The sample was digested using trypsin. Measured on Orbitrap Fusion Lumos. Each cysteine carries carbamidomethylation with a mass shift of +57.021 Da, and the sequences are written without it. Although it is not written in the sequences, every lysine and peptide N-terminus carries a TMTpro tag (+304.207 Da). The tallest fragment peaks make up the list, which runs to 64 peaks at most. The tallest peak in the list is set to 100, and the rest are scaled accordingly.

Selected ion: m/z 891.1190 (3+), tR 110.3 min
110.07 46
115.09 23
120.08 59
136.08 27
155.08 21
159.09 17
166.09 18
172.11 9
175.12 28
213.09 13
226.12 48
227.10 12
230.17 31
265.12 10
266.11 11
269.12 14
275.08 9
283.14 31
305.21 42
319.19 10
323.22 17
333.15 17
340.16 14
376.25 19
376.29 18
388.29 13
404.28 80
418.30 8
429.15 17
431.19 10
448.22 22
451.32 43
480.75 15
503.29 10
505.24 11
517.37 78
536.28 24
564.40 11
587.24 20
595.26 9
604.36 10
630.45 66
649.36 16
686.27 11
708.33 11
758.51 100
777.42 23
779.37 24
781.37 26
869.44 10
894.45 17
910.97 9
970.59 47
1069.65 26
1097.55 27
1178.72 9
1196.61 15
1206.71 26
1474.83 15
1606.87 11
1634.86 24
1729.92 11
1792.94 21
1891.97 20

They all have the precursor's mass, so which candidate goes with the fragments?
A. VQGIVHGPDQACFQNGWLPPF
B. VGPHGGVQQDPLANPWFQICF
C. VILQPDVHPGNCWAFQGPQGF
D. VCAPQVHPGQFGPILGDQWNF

Option C: VILQPDVHPGNCWAFQGPQGF.

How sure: 0.99
Identified fragments:
  110.07 imm. H
  120.08 imm. F
  155.08 int. PG
  159.09 imm. W
  166.09 y1
  213.09 int. PD
  226.12 int. QP
  269.12 int. PGN
  275.08 int. NC
  283.14 int. QGP
  305.21 whole tag
  333.15 y3-H2O
  340.16 int. GPQG
  376.29 a1
  404.28 b1
  429.15 int. PGNC
  431.19 y4-NH3
  448.22 y4
  505.24 y5
  517.37 b2
  630.45 b3
  686.27 int. PGNCWA
  758.51 b4
  910.97 b13++
  970.59 b6
  1069.65 b7
  1178.72 a8
  1206.71 b8
  1474.83 b11
  1606.87 a12
  1634.86 b12
  1891.97 b14